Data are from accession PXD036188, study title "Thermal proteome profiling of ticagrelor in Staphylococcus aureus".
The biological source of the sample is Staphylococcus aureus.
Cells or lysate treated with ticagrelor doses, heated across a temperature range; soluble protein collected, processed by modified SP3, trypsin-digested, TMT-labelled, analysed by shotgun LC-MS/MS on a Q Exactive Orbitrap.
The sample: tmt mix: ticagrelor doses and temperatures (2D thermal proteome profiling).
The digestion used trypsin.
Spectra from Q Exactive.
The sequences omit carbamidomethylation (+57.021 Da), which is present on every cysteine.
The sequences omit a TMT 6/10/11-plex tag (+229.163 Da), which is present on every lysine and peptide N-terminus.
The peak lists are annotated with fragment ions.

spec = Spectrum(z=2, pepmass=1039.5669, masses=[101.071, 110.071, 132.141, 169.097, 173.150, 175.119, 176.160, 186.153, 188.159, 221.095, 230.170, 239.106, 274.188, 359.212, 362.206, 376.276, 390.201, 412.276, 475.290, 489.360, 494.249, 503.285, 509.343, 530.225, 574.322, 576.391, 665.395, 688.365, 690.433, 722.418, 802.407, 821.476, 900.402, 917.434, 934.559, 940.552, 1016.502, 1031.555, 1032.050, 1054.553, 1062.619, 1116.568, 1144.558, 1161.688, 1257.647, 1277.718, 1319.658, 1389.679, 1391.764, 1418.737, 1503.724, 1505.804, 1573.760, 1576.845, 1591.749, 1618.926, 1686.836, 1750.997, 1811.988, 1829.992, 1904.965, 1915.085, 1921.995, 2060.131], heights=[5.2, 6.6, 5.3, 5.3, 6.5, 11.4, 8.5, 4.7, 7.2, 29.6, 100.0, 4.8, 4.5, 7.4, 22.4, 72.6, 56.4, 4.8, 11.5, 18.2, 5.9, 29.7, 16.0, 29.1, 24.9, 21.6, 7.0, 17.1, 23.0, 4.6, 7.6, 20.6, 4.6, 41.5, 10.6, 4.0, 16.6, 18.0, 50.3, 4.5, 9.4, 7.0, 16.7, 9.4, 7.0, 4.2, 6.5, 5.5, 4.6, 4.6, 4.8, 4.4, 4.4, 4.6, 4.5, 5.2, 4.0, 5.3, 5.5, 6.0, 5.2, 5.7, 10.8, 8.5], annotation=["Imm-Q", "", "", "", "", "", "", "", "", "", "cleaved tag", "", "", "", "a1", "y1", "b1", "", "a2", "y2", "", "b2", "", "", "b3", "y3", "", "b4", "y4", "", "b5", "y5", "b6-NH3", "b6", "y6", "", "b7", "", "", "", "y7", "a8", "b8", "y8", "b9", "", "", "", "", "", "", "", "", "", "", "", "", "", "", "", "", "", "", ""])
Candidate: CLANNDVQIMNSIK (strong)
PTMs: only the fixed ones; Theoretical neutral mass: 2077.1066 Da; Explained intensity: 61%; Cleavages seen: 13 of 13; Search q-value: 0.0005; Residues the ladder does not order: none